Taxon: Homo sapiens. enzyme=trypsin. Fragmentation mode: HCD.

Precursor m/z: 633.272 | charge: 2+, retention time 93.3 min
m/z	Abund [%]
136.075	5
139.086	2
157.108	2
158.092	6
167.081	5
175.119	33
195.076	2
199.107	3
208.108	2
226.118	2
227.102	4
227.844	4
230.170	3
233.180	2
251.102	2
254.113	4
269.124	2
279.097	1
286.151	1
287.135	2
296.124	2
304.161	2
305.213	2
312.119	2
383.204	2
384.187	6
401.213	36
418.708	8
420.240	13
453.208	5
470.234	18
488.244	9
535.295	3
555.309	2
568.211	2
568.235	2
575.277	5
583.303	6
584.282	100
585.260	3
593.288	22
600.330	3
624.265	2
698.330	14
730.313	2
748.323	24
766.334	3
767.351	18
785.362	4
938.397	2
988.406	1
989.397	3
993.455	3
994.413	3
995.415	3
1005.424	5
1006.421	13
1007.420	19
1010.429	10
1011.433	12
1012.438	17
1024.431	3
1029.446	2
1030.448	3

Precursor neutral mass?
1264.529 Da = 2 × (m/z − 1.00728).

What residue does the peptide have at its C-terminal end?
Arginine, written R.

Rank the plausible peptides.
1. (+304.21)-DYDS(+79.97)PER, 0.99

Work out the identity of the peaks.
175.119,y1
304.161,y2
401.213,y3
568.211,y4
420.240,b1
583.303,b2
698.330,b3
157.108,y1-H2O
158.092,y1-NH3
286.151,y2-H2O
287.135,y2-NH3
383.204,y3-H2O
384.187,y3-NH3
470.234,y4-H3PO4
585.260,y5-H3PO4
748.323,y6-H3PO4
767.351,b4-H3PO4
993.455,b6-H3PO4
555.309,a2
584.282,precursor-H3PO4²⁺
624.265,precursor-H2O²⁺
199.107,internal PE-CO
227.102,internal PE
251.102,internal YD-CO
279.097,internal YD
136.075,Imm-Y
305.213,cleaved tag

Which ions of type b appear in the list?
b1, b2 and b3.

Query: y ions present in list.
y1, y2, y3 and y4.